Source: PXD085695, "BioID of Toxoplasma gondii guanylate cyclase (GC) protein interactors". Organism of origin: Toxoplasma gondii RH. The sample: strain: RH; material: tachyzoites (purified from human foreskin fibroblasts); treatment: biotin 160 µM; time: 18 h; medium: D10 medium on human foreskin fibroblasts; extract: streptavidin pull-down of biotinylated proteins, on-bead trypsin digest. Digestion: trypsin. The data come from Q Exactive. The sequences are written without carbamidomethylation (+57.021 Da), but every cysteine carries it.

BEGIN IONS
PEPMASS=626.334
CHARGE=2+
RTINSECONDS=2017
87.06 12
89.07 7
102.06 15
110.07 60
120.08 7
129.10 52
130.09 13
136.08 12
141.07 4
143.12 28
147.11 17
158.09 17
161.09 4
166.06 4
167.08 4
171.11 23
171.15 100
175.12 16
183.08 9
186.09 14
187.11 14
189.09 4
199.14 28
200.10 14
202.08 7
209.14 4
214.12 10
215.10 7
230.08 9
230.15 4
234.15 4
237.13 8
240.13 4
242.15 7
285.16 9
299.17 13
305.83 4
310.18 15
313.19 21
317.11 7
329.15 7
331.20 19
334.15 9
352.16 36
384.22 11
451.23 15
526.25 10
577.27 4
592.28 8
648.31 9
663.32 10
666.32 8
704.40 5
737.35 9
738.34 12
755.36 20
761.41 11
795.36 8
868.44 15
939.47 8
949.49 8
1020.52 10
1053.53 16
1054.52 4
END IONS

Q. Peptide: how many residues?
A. Peptide length = 11 residues.

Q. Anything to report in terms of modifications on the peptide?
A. No, nothing to report.

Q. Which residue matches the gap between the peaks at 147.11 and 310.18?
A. The distance between the peaks is 163.07, which fits the residue mass of tyrosine (Y), 163.06.

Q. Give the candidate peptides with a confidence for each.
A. VVNAIQTSEYK
Probability: 99%

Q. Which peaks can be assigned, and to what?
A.
87.06 → N immonium
102.06 → E immonium
129.10 → y1-H2O
130.09 → y1-NH3
136.08 → Y immonium
147.11 → y1
171.15 → a2
199.14 → b2
285.16 → internal VNA
299.17 → internal NAI
310.18 → y2
313.19 → b3
384.22 → b4
526.25 → y4
737.35 → y6-H2O
738.34 → y6-NH3
755.36 → y6
868.44 → y7
939.47 → y8
1053.53 → y9
Likely interfering peptide: DVHVGSAETSNDVAVASTGSGTKPSK [z=4] - b2 215.10, y2 234.15, y3 331.20, b3 352.16, b4 451.23, y8 761.41, b8 795.36